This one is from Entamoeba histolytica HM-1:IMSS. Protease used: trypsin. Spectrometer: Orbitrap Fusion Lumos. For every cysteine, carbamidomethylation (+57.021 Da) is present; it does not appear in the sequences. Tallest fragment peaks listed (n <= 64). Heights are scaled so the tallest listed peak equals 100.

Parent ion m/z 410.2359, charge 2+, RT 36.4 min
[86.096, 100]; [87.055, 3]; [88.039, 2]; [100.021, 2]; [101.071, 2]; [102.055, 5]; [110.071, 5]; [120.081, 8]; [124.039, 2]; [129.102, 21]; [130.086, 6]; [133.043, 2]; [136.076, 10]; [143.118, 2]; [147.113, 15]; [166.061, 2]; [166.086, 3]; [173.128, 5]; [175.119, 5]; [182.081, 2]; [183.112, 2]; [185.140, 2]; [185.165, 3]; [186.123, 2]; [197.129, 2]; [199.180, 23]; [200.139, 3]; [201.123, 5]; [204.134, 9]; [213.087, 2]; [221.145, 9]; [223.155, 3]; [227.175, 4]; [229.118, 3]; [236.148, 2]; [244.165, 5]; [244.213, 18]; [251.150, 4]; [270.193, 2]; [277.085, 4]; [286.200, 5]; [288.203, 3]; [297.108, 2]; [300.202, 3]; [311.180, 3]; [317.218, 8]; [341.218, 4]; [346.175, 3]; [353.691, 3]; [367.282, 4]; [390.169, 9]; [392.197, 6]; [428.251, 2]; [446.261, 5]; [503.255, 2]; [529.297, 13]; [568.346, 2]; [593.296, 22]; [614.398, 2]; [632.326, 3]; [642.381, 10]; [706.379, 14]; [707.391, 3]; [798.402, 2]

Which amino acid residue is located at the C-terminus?
Lysine, written K.

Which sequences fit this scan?
IIM[+15.9949]ELGK, probability 99%

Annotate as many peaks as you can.
| m/z | ion |
|---|---|
| 147.113 | y1 |
| 204.134 | y2 |
| 317.218 | y3 |
| 446.261 | y4 |
| 593.296 | y5 |
| 706.379 | y6 |
| 353.691 | y6++ |
| 227.175 | b2 |
| 503.255 | b4 |
| 129.102 | y1-H2O |
| 130.086 | y1-NH3 |
| 186.123 | y2-H2O |
| 428.251 | y4-H2O |
| 529.297 | y5-CH4SO |
| 642.381 | y6-CH4SO |
| 199.180 | a2 |
| 277.085 | int M[+15.9949]E |
| 390.169 | int IM[+15.9949]E |
| 86.096 | L/I immonium |
| 102.055 | E immonium |